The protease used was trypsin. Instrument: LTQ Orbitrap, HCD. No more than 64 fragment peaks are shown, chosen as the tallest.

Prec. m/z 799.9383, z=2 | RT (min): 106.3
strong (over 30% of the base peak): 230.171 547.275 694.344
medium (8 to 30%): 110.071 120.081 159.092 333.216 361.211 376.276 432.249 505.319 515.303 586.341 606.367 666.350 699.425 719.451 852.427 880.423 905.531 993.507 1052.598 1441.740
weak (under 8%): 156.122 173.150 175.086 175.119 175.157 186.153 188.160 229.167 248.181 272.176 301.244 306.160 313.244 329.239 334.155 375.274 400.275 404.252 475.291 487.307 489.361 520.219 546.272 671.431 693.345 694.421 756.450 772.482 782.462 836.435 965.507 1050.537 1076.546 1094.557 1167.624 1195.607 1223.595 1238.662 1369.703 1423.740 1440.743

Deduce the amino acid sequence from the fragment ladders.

Since the precursor at m/z 799.9383 has charge 2+, its neutral mass is 1597.862 Da.

y series | from C-terminus | start H2O + H+ (19.018):
y1 376.276: +357.258 = K(+229.16)
y2 505.319: +129.043 = E
y3 606.367: +101.048 = T
y4 719.451: +113.084 = L/I
y5 905.531: +186.080 = W
y6 1052.598: +147.067 = F
y7 1167.624: +115.026 = D
y8 1238.662: +71.038 = A
From the final y ion to the full peptide (MH+): 360.21 = M with the terminal +229.16

b ions, from the N-terminus, starting at a proton (1.007):
b1 361.211: +360.204 = M with the terminal +229.16
b2 432.249: +71.038 = A
b3 547.275: +115.026 = D
b4 694.344: +147.069 = F
b5 880.423: +186.079 = W
b6 993.507: +113.084 = L/I
b7 1094.557: +101.050 = T
b8 1223.595: +129.038 = E
Gap from the last b ion to MH+ - H2O: 357.26 = K(+229.16)

Peptide: [TMT6plex]-MADFWLTEK[TMT6plex] | calculated mass: 1597.858 Da. These steps cannot tell L from I.

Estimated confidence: 99%
Assigned peaks:
120.081 immonium F
159.092 immonium W
230.171 whole tag
306.160 int FW-CO
333.216 a1
334.155 int FW
361.211 b1
376.276 y1
404.252 a2
432.249 b2
487.307 y2-H2O
505.319 y2
520.219 int ADFW
547.275 b3
606.367 y3
666.350 a4
694.344 b4
719.451 y4
852.427 a5
880.423 b5
905.531 y5
965.507 a6
993.507 b6
1052.598 y6
1076.546 b7-H2O
1094.557 b7
1167.624 y7
1195.607 a8
1223.595 b8
1238.662 y8